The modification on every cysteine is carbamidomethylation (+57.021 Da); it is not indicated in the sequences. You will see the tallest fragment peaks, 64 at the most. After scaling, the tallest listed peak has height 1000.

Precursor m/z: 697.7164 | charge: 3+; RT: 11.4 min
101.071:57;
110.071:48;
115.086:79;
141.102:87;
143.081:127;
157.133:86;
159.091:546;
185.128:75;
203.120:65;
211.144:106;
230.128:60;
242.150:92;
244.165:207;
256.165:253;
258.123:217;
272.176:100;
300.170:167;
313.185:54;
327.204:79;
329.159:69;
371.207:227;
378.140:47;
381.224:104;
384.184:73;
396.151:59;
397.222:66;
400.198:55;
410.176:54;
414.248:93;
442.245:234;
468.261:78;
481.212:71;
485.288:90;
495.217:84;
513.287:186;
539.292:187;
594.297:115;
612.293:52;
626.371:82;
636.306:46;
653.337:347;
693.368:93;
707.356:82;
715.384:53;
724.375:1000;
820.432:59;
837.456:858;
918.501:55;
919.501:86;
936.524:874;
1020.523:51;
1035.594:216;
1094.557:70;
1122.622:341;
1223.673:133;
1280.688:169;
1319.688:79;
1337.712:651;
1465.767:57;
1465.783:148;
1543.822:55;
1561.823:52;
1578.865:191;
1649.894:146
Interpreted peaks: 244.165: y2, 381.224: y3, 539.292: y5, 653.337: y6, 724.375: y7, 837.456: y8, 936.524: y9, 1035.594: y10, 1122.622: y11, 1223.673: y12, 1280.688: y13, 1337.712: y14, 1465.783: y15, 1578.865: y16, 1649.894: y17, 143.081: b2, 256.165: b3, 442.245: b4, 626.371: b6, 636.306: y6-NH3, 820.432: y8-NH3, 919.501: y9-NH3, 1561.823: y16-NH3, 115.086: a2, 414.248: a4, 157.133: internal AL-CO, 185.128: internal AL, 230.128: internal WA-CO, 242.150: internal LQ, 258.123: internal WA, 272.176: internal LW-CO, 300.170: internal LW, 313.185: internal ALQ, 371.207: internal ALW, 410.176: internal NGTH, 101.071: Q immonium, 110.071: H immonium, 159.091: W immonium
Candidates: {"AALWALQGGTSVVIANGTHPK": 0.99}
Calculated mass: 2090.1273 Da
Backbone bonds with an ion: 17 of 20
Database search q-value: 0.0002

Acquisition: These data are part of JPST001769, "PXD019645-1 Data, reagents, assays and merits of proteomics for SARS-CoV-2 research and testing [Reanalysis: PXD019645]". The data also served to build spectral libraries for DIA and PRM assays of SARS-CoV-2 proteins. Digestion enzyme: trypsin. Analysis was carried out on Orbitrap Fusion Lumos.